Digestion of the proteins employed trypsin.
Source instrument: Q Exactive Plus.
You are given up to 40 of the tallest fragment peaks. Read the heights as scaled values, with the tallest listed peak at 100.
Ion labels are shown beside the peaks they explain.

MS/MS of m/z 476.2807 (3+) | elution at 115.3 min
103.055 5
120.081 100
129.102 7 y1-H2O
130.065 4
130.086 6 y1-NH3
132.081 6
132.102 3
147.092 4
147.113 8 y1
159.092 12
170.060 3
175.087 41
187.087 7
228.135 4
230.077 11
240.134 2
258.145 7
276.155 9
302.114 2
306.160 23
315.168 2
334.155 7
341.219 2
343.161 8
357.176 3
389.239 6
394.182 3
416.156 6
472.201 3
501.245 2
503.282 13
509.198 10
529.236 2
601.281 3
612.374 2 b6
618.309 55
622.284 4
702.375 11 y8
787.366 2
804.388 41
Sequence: SALLNIIPASTGAAK
Certainty: 0.60
Not ruled out: other (0.40)